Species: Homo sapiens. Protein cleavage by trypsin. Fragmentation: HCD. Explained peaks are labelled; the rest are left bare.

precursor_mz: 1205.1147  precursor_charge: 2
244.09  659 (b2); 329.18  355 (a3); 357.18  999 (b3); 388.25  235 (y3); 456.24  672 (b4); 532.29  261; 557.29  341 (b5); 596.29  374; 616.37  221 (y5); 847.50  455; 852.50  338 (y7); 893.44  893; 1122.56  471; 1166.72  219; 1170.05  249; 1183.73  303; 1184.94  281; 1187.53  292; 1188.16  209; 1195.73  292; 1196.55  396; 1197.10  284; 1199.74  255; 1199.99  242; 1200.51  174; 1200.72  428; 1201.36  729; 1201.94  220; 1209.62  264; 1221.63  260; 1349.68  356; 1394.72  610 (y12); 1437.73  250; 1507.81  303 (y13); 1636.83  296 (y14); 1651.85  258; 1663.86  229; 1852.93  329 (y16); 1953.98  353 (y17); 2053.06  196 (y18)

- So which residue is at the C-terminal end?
  The residue is lysine (K).

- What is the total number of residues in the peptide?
  A total of 21 residues.

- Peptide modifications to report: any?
  Yes, the following: carbamylation on the N-terminus.

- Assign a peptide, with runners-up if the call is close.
  * [Carbamyl]-EAIVTSEELGQDLEHVEVLQK [99%]

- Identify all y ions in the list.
  y3, y5, y7, y12, y13, y14, y16, y17 and y18.

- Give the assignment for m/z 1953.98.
  Peak at m/z 1953.98, assigned y17: the last 17 residues (TSEELGQDLEHVEVLQK), charge 1+.

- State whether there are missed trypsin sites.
  None.